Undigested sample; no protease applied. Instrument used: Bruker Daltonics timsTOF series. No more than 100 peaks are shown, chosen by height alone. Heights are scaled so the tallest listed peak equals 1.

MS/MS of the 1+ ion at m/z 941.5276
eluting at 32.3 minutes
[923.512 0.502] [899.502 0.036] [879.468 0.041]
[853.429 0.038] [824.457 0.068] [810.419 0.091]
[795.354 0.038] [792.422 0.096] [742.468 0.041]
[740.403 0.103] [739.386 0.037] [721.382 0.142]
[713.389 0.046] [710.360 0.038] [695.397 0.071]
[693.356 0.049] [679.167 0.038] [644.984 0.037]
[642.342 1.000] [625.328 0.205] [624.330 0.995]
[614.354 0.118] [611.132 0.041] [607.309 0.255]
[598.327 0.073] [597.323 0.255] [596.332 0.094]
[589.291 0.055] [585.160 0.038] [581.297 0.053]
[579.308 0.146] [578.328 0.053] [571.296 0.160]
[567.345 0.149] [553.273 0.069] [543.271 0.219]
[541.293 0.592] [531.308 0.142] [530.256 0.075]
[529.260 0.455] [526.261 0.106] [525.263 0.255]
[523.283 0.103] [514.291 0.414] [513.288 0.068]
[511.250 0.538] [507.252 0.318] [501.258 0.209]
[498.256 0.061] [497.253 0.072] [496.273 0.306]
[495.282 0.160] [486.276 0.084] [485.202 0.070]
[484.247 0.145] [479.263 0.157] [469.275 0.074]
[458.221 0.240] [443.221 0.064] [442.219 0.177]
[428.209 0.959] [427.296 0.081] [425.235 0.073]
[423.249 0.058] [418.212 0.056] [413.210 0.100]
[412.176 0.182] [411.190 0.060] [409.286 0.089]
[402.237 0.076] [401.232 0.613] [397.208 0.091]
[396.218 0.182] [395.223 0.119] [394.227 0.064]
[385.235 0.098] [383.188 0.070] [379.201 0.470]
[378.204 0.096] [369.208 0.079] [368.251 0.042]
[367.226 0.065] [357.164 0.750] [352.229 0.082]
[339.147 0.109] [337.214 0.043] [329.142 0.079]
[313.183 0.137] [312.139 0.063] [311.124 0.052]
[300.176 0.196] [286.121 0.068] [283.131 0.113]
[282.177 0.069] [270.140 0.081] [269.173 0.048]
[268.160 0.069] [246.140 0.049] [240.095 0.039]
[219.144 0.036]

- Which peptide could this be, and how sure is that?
  1) VEQALTPAL: 0.99

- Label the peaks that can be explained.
  * 270.140 = int. TPA
* 282.177 = y3-H2O
* 300.176 = y3
* 311.124 = int. EQA-H2O
* 313.183 = int. QAL
* 329.142 = int. EQA
* 357.164 = b3
* 401.232 = y4
* 402.237 = y4 13C
* 411.190 = b4-NH3
* 428.209 = b4
* 442.219 = int. EQAL
* 443.221 = int. EQAL 13C
* 513.288 = a5
* 523.283 = b5-H2O
* 541.293 = b5
* 567.345 = y6-H2O
* 624.330 = b6-H2O
* 625.328 = b6-H2O 13C
* 642.342 = b6
* 695.397 = y7-H2O
* 713.389 = y7
* 721.382 = b7-H2O
* 739.386 = b7
* 792.422 = b8-H2O
* 810.419 = b8
* 824.457 = y8-H2O
* 923.512 = precursor-H2O

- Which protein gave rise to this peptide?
  Interferon regulatory factor 1 (IRF1, P10914), residues 175 to 183.

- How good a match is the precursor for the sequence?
  Calculation gives m/z 941.5302, hence an error of -2.8 ppm.